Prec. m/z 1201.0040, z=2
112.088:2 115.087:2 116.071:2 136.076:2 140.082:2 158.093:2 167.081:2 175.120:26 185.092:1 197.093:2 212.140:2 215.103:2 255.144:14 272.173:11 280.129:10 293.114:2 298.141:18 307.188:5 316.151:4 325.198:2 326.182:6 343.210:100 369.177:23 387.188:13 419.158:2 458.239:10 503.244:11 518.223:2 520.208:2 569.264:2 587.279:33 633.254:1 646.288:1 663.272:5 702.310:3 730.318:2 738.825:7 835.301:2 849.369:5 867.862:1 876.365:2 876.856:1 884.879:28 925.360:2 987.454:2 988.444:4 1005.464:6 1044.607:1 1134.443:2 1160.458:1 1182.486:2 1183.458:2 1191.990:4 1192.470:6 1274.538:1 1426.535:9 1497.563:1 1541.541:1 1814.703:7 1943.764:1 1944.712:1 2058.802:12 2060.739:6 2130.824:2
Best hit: (+42.01)-ATTAMDYENANGDRFDEDAPR (99%)
Mods: acetylation on the N-terminus
Chemical formula: C98H145N29O40S
Calculated mass: 2399.9924 Da
Explained intensity: 82%
Bonds covered: 15 of 20
Protein match: RRM domain-containing protein (NCU04164, V5IPH9)
Protein positions: 2-22
Organism: Neurospora crassa
Assigned peaks: {"imm R-NH3": 112.088, "imm Y": 136.076, "y1-NH3": 158.093, "y1": 175.120, "b2-H2O": 197.093, "b2": 215.103, "y2-NH3": 255.144, "y2": 272.173, "int. YE": 293.114, "b3-H2O": 298.141, "b3": 316.151, "y3-H2O": 325.198, "y3-NH3": 326.182, "y3": 343.210, "b4-H2O": 369.177, "b4": 387.188, "int. TAMD": 419.158, "y4": 458.239, "b5": 518.223, "y5-H2O": 569.264, "y5": 587.279, "b6": 633.254, "y11^2+": 646.288, "y6": 702.310, "y13-NH3^2+": 730.318, "y13^2+": 738.825, "y7": 849.369, "y15-NH3^2+": 876.365, "y15^2+": 884.879, "b8": 925.360, "y8-H2O": 987.454, "y8-NH3": 988.444, "y8": 1005.464, "precursor-H2O^2+": 1191.990, "precursor-NH3^2+": 1192.470, "y11-NH3": 1274.538, "b16": 1814.703, "b17": 1943.764, "b18": 2058.802}

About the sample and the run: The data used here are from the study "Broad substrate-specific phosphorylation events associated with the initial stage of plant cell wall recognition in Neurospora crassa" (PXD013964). Material from Neurospora crassa was analysed. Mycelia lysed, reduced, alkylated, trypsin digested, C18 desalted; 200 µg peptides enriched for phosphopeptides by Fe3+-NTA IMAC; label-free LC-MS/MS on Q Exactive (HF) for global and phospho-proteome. Sample conditions: strain: FGSC 2489; genotype: wild type; medium: Vogel's salts, pre-grown on 2% sucrose; treatment: D-xylose; dose: 2 mM; time: 2 minute. Digestion protease: trypsin.